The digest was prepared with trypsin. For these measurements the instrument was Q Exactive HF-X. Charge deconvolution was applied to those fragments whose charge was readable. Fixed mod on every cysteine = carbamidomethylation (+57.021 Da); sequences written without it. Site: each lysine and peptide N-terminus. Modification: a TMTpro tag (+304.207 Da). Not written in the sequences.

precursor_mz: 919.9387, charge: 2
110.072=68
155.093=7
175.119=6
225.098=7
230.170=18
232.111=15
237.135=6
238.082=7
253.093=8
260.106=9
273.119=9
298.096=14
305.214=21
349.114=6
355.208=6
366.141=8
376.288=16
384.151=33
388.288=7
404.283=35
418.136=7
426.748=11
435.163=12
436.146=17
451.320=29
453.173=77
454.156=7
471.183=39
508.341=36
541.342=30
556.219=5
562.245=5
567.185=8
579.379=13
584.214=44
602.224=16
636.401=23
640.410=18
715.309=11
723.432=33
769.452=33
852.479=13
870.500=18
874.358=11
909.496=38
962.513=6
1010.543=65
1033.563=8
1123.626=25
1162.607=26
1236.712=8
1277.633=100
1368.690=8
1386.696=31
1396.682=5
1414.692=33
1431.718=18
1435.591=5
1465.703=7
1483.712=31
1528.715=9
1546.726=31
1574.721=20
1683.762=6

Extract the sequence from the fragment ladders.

The precursor at m/z 919.9387 with charge 2+ has a neutral mass of 1837.863 Da.

In the b series, reading runs from the N-terminus and begins at a proton (1.007):
b1 404.283: +403.276 = V with the terminal +304.21
b2 541.342: +137.059 = H
b3 640.410: +99.068 = V
b4 769.452: +129.042 = E
b5 870.500: +101.048 = T
b6 1033.563: +163.063 = Y
b7 1162.607: +129.044 = E
b8 1277.633: +115.026 = D
b9 1414.692: +137.059 = H
b10 1574.721: +160.029 = C(+57.02)
Subtracting water and the last b ion from MH+: 246.14 = possibly F + V (order not shown)

The steps fix VHVETYEDHC[gap 246.14], where a mass stands for residues that they leave open.

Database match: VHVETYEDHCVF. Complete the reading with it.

246.14 Da is VF, whose residues add up to 246.137.
The peptide's calculated mass is 1837.863 Da.

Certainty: firm
Ions assigned:
562.245: y(4)
1435.591: y(11)
404.283: b(1)
541.342: b(2)
640.410: b(3)
769.452: b(4)
870.500: b(5)
1033.563: b(6)
1162.607: b(7)
1277.633: b(8)
1414.692: b(9)
1574.721: b(10)
1396.682: b(9)-H2O
376.288: a(1)
1386.696: a(9)
1546.726: a(10)
110.072: H immonium
305.214: tag ion